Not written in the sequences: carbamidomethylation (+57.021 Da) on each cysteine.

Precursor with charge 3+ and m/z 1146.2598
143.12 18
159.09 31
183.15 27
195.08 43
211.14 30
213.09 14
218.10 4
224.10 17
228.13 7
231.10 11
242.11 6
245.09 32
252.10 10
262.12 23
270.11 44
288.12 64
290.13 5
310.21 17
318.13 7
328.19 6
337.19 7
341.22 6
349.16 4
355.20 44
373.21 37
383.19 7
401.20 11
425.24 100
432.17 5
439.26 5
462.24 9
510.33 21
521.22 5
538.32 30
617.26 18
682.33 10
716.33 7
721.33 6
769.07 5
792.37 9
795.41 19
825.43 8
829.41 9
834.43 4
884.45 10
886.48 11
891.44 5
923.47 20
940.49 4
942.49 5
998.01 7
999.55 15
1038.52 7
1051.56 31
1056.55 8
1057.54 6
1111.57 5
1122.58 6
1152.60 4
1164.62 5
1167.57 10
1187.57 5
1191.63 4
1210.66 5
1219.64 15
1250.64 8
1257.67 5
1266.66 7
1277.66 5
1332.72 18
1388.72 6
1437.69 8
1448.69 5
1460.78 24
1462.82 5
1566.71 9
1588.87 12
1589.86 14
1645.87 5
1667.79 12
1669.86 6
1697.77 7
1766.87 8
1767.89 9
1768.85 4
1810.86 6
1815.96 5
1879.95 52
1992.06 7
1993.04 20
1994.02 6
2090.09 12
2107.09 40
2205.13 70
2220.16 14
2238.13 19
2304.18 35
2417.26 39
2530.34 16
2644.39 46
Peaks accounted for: immonium W 159.09, b2-H2O 213.09, b2 231.10, y2 262.12, b3-H2O 270.11, b3 288.12, a4 373.21, b4-H2O 383.19, b4 401.20, b8 825.43, y13 1448.69
ID: ETGIPIVDIPGGHLGYIQKPEGFADVLLNMWG
Assignment confidence: uncertain, 60%
Alternative assignments: another sequence or form (uncertain, 40%)
Precursor neutral mass: 3435.758 Da

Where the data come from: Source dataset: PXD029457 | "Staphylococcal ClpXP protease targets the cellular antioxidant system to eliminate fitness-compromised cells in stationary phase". Organism(s): Staphylococcus aureus. The peptides come from proteins digested with trypsin. The spectra were recorded on Orbitrap Fusion Lumos.